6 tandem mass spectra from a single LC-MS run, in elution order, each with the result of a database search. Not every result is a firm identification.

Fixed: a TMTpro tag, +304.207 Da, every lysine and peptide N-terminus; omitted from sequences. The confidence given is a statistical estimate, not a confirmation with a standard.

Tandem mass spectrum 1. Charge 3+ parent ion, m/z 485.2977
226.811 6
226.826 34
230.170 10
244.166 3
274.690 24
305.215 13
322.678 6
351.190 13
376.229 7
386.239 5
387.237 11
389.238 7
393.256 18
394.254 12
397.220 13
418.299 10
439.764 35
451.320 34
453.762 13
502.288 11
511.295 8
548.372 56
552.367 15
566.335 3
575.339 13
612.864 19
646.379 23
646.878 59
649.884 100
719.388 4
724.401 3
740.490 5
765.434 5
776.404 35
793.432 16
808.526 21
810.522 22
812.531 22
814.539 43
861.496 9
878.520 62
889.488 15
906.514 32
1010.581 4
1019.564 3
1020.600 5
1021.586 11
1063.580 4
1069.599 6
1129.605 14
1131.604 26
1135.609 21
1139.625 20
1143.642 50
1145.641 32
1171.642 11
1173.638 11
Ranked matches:
#1 RMSGGLPK	fair
Interpreted peaks: y2++ = 274.690, whole tag = 305.215, b5++ = 397.220, y1 = 451.320, b6++ = 453.762, b7++ = 502.288, y2 = 548.372, b4-NH3 = 719.388, a5 = 765.434, b5-NH3 = 776.404, b5 = 793.432, a6 = 878.520, b6-NH3 = 889.488, b6 = 906.514

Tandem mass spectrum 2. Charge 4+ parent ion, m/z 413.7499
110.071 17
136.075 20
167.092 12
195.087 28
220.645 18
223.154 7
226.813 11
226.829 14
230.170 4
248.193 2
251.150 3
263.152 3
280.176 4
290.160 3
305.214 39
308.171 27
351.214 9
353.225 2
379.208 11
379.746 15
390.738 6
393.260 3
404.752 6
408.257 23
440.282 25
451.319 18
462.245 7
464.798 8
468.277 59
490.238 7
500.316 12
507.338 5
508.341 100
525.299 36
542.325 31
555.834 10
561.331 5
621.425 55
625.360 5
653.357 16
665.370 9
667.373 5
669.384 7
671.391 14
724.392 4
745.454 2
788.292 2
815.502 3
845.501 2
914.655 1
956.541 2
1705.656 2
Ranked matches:
#1 YGQAIGHIGK	firm
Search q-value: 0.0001; Order not shown by the fragments: none
Interpreted peaks: H immonium = 110.071, Y immonium = 136.075, internal GH-CO = 167.092, internal GH = 195.087, internal HI-CO = 223.154, internal HI = 251.150, whole tag = 305.214, internal IGH = 308.171, internal AIGH = 379.208, y4++ = 379.746, y5++ = 408.257, a1 = 440.282, y1 = 451.319, y6++ = 464.798, b1 = 468.277, y7++ = 500.316, y2 = 508.341, b2 = 525.299, y8-NH3++ = 555.834, y3 = 621.425, a3 = 625.360, b3 = 653.357, b4 = 724.392, y5 = 815.502

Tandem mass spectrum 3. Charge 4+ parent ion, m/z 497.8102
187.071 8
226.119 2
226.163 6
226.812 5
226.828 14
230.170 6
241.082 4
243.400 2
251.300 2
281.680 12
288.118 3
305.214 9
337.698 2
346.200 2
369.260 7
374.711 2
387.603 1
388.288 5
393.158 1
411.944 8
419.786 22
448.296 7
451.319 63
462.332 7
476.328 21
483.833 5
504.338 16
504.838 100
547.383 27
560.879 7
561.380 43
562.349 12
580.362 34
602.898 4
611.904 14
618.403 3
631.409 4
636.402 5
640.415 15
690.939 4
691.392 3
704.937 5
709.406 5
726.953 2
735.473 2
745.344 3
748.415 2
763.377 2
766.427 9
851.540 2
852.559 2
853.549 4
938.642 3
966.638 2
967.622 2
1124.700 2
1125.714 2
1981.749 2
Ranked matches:
#1 KTLGLTGEEK	firm
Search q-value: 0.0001; Order not shown by the fragments: none
Interpreted peaks: internal GE = 187.071, y1++ = 226.163, y2-H2O++ = 281.680, internal TGE = 288.118, whole tag = 305.214, y3-H2O++ = 346.200, b1++ = 369.260, y4-H2O++ = 374.711, b2++ = 419.786, y1 = 451.319, b3++ = 476.328, b4++ = 504.838, b5++ = 561.380, y2-H2O = 562.349, y2 = 580.362, b6-H2O++ = 602.898, b6++ = 611.904, b7-H2O++ = 631.409, b7++ = 640.415, y3-H2O = 691.392, b8++ = 704.937, y3 = 709.406, y4-H2O = 748.415, y4 = 766.427

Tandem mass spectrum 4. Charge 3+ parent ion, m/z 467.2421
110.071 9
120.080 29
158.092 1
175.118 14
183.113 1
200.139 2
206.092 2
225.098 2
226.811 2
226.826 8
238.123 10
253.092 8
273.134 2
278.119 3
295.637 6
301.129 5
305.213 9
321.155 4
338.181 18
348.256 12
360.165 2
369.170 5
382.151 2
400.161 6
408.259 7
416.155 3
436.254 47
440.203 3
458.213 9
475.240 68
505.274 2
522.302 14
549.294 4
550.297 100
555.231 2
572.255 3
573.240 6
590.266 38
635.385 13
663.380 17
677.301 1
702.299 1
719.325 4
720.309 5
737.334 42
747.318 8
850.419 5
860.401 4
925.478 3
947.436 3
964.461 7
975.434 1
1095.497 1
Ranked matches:
#1 MNIFDHYR	firm
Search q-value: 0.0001; Order not shown by the fragments: none
Interpreted peaks: H immonium = 110.071, F immonium = 120.080, y1-NH3 = 158.092, y1 = 175.118, internal DH-CO = 225.098, y3++ = 238.123, internal DH = 253.092, internal HY-CO = 273.134, y4++ = 295.637, internal HY = 301.129, whole tag = 305.213, y2-NH3 = 321.155, y2 = 338.181, y5-H2O++ = 360.165, y5++ = 369.170, internal FDH = 400.161, a1 = 408.259, internal DHY = 416.155, b1 = 436.254, y3-NH3 = 458.213, y3 = 475.240, a2 = 522.302, b2 = 550.297, y4-H2O = 572.255, y4-NH3 = 573.240, y4 = 590.266, a3 = 635.385, b3 = 663.380, y5-H2O = 719.325, y5-NH3 = 720.309, y5 = 737.334, y6 = 850.419, b5 = 925.478, y7-NH3 = 947.436, y7 = 964.461

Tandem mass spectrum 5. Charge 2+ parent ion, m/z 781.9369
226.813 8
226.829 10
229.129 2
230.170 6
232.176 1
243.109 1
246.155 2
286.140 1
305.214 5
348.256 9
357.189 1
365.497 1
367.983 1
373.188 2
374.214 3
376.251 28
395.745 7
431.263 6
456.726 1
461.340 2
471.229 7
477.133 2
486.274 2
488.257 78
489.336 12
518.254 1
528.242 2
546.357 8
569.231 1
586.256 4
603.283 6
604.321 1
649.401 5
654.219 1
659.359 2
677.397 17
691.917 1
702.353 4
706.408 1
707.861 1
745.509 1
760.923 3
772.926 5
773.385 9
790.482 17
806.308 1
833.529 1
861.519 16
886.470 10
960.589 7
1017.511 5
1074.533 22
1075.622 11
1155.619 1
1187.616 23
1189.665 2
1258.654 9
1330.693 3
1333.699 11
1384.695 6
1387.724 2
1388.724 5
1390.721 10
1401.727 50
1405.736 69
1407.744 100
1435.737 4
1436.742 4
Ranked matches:
#1 ALGMLAVDNQAR	firm
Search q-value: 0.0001; Order not shown by the fragments: A11-R12
Interpreted peaks: y2-NH3 = 229.129, internal NQ = 243.109, y2 = 246.155, internal AVD = 286.140, whole tag = 305.214, a1 = 348.256, y3-NH3 = 357.189, internal GMLA = 373.188, y3 = 374.214, b1 = 376.251, a2 = 461.340, y4-NH3 = 471.229, y4 = 488.257, b2 = 489.336, b3 = 546.357, y5-NH3 = 586.256, y5 = 603.283, a4 = 649.401, b4 = 677.397, y6 = 702.353, precursor-H2O++ = 772.926, y7 = 773.385, b5 = 790.482, b6 = 861.519, y8 = 886.470, b7 = 960.589, y9 = 1017.511, y10 = 1074.533, b8 = 1075.622, y11 = 1187.616, b9 = 1189.665

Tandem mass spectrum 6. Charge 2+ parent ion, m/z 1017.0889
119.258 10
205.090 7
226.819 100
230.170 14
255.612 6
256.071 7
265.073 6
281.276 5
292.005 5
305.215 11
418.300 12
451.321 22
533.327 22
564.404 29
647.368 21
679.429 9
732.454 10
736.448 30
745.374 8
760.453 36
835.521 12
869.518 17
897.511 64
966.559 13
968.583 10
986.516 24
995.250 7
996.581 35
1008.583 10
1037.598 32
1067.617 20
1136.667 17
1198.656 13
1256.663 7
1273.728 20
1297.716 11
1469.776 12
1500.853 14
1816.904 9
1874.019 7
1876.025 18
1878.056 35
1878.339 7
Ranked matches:
#1 LDNLHVAMVGDLK	firm
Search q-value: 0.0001; Order not shown by the fragments: none
Interpreted peaks: whole tag = 305.215, b1 = 418.300, y1 = 451.321, b2 = 533.327, y2 = 564.404, b3 = 647.368, y3 = 679.429, a4 = 732.454, y4 = 736.448, b4 = 760.453, y5 = 835.521, a5 = 869.518, b5 = 897.511, y6 = 966.559, a6 = 968.583, b6 = 996.581, precursor-NH3++ = 1008.583, y7 = 1037.598, b7 = 1067.617, y8 = 1136.667, b8 = 1198.656, y9 = 1273.728, b9 = 1297.716, b11 = 1469.776, y11 = 1500.853

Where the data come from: Digest: trypsin. The measurements were made on Orbitrap Fusion Lumos.